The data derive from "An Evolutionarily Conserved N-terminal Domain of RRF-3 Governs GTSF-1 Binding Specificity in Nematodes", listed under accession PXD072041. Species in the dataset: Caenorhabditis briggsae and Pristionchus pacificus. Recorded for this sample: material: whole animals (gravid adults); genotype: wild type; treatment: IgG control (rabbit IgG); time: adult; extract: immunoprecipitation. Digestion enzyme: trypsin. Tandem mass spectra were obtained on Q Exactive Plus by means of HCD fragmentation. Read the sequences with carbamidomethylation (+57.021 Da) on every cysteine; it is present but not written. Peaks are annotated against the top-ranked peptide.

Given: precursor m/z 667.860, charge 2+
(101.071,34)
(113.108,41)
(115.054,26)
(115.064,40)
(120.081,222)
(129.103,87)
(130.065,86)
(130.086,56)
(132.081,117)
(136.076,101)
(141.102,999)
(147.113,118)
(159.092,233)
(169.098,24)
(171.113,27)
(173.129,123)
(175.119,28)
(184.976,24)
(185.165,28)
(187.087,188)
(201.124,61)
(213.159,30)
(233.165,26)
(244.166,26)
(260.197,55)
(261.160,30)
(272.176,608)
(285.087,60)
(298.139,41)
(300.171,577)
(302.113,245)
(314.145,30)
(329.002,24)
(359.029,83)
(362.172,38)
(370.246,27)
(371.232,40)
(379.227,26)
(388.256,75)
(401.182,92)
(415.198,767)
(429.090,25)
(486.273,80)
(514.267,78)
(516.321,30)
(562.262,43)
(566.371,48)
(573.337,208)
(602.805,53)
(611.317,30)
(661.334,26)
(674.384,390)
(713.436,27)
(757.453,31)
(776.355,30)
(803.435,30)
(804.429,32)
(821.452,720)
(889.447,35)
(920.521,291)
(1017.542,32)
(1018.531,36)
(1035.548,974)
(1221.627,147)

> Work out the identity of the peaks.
{"y9": 1035.548, "b3": 415.198, "y7": 821.452, "a2": 272.176, "b2": 300.171, "y6": 674.384, "y8": 920.521, "internal WD": 302.113, "imm. W": 159.092, "imm. F": 120.081, "y5": 573.337, "y10": 1221.627, "y1": 147.113, "internal WDV": 401.182, "y1-H2O": 129.103, "a4": 486.273, "b4": 514.267, "y3": 388.256, "y1-NH3": 130.086, "y2": 260.197, "y10-NH3(2+)": 602.805, "y3-NH3": 371.232, "internal DVF": 362.172, "y9-NH3": 1018.531, "imm. Q": 101.071, "y9-H2O": 1017.542, "y7-NH3": 804.429, "y7-H2O": 803.435, "y10(2+)": 611.317, "internal GQQ": 314.145, "y3-H2O": 370.246, "b5": 661.334}

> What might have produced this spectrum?
IWDVFTGQQLK
How sure: near certain, 99%

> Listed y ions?
y1, y2, y3, y5, y6, y7, y8, y9 and y10.

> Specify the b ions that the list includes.
b2, b3, b4 and b5.